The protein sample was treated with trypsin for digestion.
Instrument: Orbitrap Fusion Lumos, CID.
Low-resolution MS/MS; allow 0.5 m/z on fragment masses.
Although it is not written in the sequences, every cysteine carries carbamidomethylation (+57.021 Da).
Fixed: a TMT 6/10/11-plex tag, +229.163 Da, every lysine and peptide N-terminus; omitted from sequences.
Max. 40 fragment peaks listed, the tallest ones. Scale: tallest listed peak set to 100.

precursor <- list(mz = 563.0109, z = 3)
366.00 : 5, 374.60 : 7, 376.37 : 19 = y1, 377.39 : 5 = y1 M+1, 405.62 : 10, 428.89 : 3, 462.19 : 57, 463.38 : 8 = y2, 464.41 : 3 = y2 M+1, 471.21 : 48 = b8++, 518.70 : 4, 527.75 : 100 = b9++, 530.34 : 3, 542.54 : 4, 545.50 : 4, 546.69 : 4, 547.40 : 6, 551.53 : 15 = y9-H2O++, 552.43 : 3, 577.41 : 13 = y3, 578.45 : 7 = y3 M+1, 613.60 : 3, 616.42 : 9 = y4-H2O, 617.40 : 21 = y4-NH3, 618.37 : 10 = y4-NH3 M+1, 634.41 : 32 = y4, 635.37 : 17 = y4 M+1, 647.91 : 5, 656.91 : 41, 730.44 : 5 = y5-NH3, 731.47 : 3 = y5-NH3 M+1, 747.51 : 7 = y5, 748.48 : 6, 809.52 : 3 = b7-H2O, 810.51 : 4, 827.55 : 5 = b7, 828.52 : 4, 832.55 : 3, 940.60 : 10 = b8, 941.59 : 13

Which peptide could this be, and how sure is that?
LGPAGTTILGNSK, 99%

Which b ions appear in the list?
b7, b8 and b9.

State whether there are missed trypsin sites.
It has none.

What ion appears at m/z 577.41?
The peak at m/z 577.41 is assigned to y3, which represents the last 3 residues (NSK), charge 1+.

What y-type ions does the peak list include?
y1, y2, y3, y4 and y5.